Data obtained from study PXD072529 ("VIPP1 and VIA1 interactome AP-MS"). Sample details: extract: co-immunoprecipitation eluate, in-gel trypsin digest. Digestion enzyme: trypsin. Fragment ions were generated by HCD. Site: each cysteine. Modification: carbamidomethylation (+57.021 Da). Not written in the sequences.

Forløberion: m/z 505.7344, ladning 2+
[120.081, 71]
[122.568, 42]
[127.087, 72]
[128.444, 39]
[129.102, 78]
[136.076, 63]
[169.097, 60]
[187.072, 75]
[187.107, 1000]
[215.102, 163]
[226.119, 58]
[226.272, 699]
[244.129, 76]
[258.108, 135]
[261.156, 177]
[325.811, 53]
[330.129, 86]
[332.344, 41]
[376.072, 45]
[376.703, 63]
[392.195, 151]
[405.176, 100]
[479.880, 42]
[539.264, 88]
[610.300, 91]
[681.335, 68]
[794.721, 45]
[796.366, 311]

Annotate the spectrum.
{"immonium F": 120.081, "y1-H2O": 129.102, "int(DA)": 187.072, "a2": 187.107, "b2": 215.102, "y2-NH3": 244.129, "int(DAA)": 258.108, "y2": 261.156, "b3": 330.129, "y3": 392.195, "int(DAAF)": 405.176, "y4": 539.264, "y5": 610.300, "y6": 681.335, "y7": 796.366}

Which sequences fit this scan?
DVDAAFMNK (0.99)

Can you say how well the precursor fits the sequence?
Compared with the calculated m/z (505.7342), the error amounts to +0.4 ppm.